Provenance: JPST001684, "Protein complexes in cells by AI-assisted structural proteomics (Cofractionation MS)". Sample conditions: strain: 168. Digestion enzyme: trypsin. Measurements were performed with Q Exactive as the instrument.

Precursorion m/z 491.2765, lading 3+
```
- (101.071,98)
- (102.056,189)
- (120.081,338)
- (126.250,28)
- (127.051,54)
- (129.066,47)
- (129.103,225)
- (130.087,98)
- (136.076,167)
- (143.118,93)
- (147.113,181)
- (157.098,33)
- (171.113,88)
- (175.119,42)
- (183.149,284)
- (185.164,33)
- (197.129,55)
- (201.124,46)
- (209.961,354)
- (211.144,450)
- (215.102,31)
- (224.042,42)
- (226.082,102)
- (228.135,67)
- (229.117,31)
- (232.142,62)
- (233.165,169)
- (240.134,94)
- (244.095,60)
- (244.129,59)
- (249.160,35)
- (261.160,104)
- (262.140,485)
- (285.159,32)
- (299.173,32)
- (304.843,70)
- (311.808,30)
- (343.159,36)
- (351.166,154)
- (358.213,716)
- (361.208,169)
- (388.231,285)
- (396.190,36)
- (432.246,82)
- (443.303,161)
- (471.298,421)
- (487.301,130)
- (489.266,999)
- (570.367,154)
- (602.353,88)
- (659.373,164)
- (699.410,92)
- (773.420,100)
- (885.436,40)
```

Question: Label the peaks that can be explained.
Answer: y1 +K = 147.113 | y2 +D = 262.140 | y3 +V = 361.208 | y4 +A = 432.246 | y5 +G = 489.266 | y6 +L = 602.353 | y7 +G = 659.373 | y8 +N = 773.420 | b2 +PL = 211.144 | b3 +F = 358.213 | b4 +I = 471.298 | b5 +V = 570.367 | b6 +E = 699.410 | y1-H2O = 129.103 | y1-NH3 = 130.087 | y2-H2O = 244.129 | y9-NH3 = 885.436 | a2 = 183.149 | a4 = 443.303 | int(GA-CO) = 101.071 | int(GA) = 129.066 | int(GL-CO) = 143.118 | int(GL) = 171.113 | int(VE-CO) = 201.124 | int(VD) = 215.102 | int(EN-H2O) = 226.082 | int(GLG) = 228.135 | int(VE) = 229.117 | int(LF-CO) = 233.165 | int(EN) = 244.095 | int(LF) = 261.160 | int(GLGA) = 299.173 | int(VEN) = 343.159 | imm(E) = 102.056 | imm(F) = 120.081

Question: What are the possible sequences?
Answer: PLFIVENGLGAVDK, 99%

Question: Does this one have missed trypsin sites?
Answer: No, none.

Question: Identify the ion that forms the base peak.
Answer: mz=489.266; ion=y5; description=the last 5 residues (GAVDK), charge 1+